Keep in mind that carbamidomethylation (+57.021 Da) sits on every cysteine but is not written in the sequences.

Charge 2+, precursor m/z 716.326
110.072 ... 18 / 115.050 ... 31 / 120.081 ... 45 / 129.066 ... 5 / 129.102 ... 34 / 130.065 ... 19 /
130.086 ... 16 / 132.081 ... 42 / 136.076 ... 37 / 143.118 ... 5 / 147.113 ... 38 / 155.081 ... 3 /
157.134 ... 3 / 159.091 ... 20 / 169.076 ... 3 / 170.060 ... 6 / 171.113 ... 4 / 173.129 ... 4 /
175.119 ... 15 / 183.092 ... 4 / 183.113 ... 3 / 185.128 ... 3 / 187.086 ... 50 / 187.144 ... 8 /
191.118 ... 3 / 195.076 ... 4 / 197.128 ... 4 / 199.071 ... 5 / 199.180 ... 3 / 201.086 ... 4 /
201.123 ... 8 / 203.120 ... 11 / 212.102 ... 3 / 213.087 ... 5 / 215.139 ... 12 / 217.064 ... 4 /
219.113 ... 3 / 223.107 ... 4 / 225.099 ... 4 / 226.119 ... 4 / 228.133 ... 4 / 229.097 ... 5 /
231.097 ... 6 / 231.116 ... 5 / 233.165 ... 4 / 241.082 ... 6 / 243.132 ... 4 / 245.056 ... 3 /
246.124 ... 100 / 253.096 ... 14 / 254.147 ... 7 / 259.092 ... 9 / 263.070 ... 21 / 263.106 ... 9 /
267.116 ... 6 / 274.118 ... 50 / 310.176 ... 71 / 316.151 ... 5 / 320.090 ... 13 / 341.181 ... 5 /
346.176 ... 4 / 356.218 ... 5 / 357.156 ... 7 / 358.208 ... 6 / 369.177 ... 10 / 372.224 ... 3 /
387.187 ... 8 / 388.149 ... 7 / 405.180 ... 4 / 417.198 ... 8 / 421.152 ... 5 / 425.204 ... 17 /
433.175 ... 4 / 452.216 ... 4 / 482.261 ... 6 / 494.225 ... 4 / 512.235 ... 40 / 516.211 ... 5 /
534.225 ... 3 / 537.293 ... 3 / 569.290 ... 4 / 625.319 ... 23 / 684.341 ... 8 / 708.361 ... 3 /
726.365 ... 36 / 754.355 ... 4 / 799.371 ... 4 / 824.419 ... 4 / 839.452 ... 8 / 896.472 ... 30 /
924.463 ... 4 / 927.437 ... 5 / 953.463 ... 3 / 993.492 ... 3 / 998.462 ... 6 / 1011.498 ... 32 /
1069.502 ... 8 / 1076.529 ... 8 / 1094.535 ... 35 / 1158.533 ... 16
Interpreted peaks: y1 = 147.113 | y2 = 310.176 | y3 = 425.204 | y4 = 512.235 | y5 = 625.319 | y6 = 726.365 | y7 = 839.452 | y8 = 896.472 | y9 = 1011.498 | y10 = 1158.533 | b2 = 274.118 | b3 = 421.152 | y1-H2O = 129.102 | y1-NH3 = 130.086 | y4-H2O = 494.225 | y6-H2O = 708.361 | y9-H2O = 993.492 | y10-CH4SO = 1094.535 | b3-CH4SO = 357.156 | a2 = 246.124 | int GL-CO = 143.118 | int GL = 171.113 | int LS-CO = 173.129 | int LS-H2O = 183.113 | int LT-CO = 187.144 | int LT-H2O = 197.128 | int LS = 201.123 | int LT = 215.139 | int M(ox)D = 263.070 | int LSD = 316.151 | int M(ox)DG = 320.090 | int DGLT = 387.187 | int TLSD = 417.198 | int M(ox)DGL = 433.175 | Y immonium = 136.076 | W immonium = 159.091
Candidate: SWM(ox)DGLTLSDYK (confidence 0.99)
Modifications: oxidation on M3; Monoisotopic mass: 1430.6388 Da; Bonds covered: 10 of 11; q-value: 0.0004; Protein: 26S proteasome non-ATPase regulatory subunit 14 (LOC118281829, A0A2H1VXS1); Position in protein: 225-236; Residues whose order the peaks leave open: S1-W2

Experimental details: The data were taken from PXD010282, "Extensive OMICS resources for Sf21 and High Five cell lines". The study's record names Spodoptera frugiperda and Trichoplusia ni. Sample details: strain: Sf21; material: cells; extract: tryptic peptides, high pH reversed-phase prefractionated; method: MaxQuant Andromeda peak list, HCD FTMS. Digestion: trypsin. Charge deconvolution was applied to those fragments whose charge was readable.